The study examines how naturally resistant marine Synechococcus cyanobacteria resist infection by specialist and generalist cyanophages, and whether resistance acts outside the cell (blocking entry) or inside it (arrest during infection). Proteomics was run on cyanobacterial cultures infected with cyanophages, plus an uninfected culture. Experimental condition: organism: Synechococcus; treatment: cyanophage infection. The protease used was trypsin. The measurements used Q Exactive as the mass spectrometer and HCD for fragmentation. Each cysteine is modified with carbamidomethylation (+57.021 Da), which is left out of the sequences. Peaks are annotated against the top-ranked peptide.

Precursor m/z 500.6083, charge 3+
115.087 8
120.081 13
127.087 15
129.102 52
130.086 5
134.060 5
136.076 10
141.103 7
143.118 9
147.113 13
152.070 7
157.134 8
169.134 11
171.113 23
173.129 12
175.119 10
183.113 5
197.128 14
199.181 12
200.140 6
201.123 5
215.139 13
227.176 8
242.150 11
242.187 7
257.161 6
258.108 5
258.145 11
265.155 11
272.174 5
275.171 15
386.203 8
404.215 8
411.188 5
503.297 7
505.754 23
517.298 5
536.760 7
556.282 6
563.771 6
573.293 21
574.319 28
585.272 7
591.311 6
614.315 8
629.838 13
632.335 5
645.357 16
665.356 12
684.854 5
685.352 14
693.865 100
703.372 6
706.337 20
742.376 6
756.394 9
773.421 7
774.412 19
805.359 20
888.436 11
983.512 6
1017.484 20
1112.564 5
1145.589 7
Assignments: 129.102 = y1-H2O | 130.086 = y1-NH3 | 143.118 = a2 | 147.113 = y1 | 171.113 = b2 | 242.150 = b3 | 242.187 = internal LK | 257.161 = y2-H2O | 258.108 = internal EQ | 258.145 = y2-NH3 | 275.171 = y2 | 386.203 = y3-H2O | 404.215 = y3 | 517.298 = y4 | 573.293 = y10++ | 574.319 = y5 | 629.838 = y11++ | 645.357 = y6 | 665.356 = y12++ | 684.854 = y13-H2O++ | 685.352 = y13-NH3++ | 693.865 = y13++ | 756.394 = y7-NH3 | 773.421 = y7 | 888.436 = y8 | 983.512 = b10 | 1017.484 = y9 | 1145.589 = y10
Proposed sequence: IGALKEDQAGLEQK
Match probability: 0.99
Close rivals: n/a
Elemental formula: C64H110N18O23; Calculated mass: 1498.7991 Da; Error: +2.6 ppm; Intensity explained: 57%; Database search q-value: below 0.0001; Observed mass: 1498.803 Da; Residues the ladder does not order: none